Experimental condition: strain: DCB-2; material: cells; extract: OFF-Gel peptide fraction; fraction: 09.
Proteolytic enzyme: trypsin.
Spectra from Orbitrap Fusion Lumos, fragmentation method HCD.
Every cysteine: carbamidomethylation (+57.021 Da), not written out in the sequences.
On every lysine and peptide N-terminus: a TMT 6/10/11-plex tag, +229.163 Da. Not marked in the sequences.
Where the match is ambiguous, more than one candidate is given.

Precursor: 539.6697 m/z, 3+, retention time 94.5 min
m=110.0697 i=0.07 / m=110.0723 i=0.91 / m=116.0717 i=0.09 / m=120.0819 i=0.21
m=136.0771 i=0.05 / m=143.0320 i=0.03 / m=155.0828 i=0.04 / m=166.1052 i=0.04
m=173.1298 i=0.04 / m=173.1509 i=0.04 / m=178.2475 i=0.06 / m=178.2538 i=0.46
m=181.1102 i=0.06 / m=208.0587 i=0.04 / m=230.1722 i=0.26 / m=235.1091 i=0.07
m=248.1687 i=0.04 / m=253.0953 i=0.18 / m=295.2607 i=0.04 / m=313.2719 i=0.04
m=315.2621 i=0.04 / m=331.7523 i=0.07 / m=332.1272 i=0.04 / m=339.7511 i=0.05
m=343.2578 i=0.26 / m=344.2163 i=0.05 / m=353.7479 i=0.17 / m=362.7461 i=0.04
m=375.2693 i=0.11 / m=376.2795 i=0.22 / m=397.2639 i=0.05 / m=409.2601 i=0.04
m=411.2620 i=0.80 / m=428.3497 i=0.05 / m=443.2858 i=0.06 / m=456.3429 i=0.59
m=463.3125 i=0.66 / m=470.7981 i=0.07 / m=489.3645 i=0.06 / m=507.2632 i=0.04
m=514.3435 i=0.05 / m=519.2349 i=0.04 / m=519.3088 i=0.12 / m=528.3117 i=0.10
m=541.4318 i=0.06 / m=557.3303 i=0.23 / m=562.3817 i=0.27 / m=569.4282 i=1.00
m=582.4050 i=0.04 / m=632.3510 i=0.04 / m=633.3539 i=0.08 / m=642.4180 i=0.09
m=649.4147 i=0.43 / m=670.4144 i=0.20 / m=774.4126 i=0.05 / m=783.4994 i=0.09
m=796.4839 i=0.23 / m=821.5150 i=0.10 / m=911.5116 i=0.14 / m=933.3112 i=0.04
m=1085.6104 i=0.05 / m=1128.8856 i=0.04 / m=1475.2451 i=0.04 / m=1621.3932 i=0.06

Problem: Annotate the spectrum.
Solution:
y1 +K 376.28
y2 +S 463.31
y3 +V 562.38
y4 +S 649.41
y5 +F 796.48
y6 +D 911.51
b1 +L 343.26
b2 +L 456.34
b3 +L 569.43
b4²⁺ +H 353.75
b5 +D 821.52
b5²⁺ 411.26
b7²⁺ +FS 528.31
b7-H2O²⁺ 519.31
a1 315.26
a2 428.35
a3 541.43
internal FS 235.11
internal HD 253.10
H immonium 110.07
F immonium 120.08
tag ion 230.17

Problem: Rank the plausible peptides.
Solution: LLLHDFSVSK
Confidence: high
Runners-up: none close

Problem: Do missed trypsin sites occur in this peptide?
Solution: None were missed.

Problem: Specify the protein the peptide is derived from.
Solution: Stage 0 sporulation protein A homolog (Dhaf_4304, B8FUN9), residues 166 to 175.